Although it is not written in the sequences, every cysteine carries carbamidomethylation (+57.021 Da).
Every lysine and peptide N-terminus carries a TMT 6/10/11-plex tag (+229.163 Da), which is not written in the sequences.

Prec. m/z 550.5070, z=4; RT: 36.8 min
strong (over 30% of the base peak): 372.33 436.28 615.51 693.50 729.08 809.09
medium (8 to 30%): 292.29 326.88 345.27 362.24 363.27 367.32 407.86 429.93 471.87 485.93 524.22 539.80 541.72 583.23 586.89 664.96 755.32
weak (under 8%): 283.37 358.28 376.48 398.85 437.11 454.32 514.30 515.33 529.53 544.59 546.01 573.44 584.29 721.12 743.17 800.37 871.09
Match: HSECAGVGAQDHCLLCR
How sure: 0.99
Competing matches: none close
Calculated monoisotopic mass: 2197.9982 Da
Precursor mass error: +0.3 ppm
Intensity explained: 72%
Cleavages seen: 9 of 16
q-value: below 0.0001
Protein match: Multiple epidermal growth factor-like domains protein 8 (Megf8, P60882)
Peak identities: 429.93 -> y(6)(2+), 586.89 -> y(9)(2+), 615.51 -> y(10)(2+), 664.96 -> y(11)(2+), 693.50 -> y(12)(2+), 729.08 -> y(13)(2+), 809.09 -> y(14)(2+), 539.80 -> y(14)(3+), 367.32 -> b(1), 454.32 -> b(2), 583.23 -> b(3), 292.29 -> b(3)(2+), 743.17 -> b(4), 372.33 -> b(4)(2+), 407.86 -> b(5)(2+), 485.93 -> b(7)(2+), 514.30 -> b(8)(2+), 436.28 -> b(6)(2+) or b(2)-18, 584.29 -> b(3) iso1

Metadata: The specimen is from Mus musculus. Peptides were generated by digestion with trypsin. Which fragmentation method? CID. MS2 resolution: low (0.5 m/z tolerance).